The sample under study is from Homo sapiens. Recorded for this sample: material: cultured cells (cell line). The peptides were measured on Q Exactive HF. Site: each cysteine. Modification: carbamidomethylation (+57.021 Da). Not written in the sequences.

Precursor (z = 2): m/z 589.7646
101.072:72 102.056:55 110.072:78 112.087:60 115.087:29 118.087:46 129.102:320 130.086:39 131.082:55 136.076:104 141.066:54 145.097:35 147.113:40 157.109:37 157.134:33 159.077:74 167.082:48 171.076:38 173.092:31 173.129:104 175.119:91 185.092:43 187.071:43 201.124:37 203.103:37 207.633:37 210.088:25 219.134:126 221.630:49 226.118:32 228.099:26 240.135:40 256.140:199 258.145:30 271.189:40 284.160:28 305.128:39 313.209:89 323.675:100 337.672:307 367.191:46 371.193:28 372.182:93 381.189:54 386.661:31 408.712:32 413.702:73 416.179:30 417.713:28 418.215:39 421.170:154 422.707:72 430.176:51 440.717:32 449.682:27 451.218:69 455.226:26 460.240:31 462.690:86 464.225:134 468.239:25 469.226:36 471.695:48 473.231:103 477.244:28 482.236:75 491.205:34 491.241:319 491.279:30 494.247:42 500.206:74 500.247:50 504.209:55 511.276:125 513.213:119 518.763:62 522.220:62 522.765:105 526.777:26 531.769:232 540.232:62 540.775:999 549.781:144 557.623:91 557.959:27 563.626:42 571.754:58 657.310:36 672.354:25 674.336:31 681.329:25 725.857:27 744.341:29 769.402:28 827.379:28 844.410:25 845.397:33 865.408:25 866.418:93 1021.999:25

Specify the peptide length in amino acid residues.
A total of 9 residues.

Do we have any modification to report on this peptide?
Yes; phosphorylation on S4.

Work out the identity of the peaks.
540.775 (precursor-H3PO4++) | 337.672 (b5-H3PO4++) | 256.140 (b4-H3PO4++) | 421.170 (b6-H2O++) | 219.134 (y2) | 511.276 (b4-H3PO4) | 136.076 (imm(Y)) | 313.209 (b2) | 482.236 (b8-H3PO4++) | 522.220 (b8-H2O++) | 112.087 (imm(R-NH3)) | 102.056 (imm(E)) | 381.189 (b6-H3PO4++) | 430.176 (b6++) | 471.695 (b7-H2O++) | 118.087 (y1) | 305.128 (b4++) | 201.124 (y2-H2O) | 386.661 (b5++) | 674.336 (b5-H3PO4)

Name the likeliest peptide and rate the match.
#1 RRES[Phospho]YSTTV, probability 99%

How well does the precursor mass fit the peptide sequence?
The error is +1.5 ppm relative to the theoretical m/z of 589.7637.

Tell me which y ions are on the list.
y1 and y2.

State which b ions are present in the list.
b2, b4, b5 and b6.

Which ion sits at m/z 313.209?
m/z: 313.209 | Ion: b2 | Description: the first 2 residues (RR), charge 1+